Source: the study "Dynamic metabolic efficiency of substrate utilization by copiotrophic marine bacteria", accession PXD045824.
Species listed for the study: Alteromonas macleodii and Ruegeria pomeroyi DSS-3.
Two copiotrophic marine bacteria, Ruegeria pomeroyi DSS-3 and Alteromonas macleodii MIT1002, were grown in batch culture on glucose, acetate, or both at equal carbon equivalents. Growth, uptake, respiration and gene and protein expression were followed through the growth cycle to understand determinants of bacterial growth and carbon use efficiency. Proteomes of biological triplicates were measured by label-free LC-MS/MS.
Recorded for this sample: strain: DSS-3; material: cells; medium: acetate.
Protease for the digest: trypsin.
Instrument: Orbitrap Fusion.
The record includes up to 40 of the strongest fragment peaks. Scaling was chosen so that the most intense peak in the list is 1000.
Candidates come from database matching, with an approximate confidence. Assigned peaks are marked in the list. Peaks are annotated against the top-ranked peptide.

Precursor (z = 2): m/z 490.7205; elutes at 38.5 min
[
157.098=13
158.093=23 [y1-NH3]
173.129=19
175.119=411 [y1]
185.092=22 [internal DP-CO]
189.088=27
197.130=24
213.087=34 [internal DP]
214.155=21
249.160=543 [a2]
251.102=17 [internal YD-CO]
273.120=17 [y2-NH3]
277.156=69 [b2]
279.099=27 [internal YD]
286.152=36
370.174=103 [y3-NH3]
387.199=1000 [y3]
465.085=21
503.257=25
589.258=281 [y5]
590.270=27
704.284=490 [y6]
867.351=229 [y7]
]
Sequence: LYDSDPDR
Assignment confidence: near certain
PTMs: none | Error: +1.8 ppm | Matched intensity: 94% | Bond coverage: 5 of 7 | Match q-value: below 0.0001 | Order taken from the database: S4-D5, P6-D7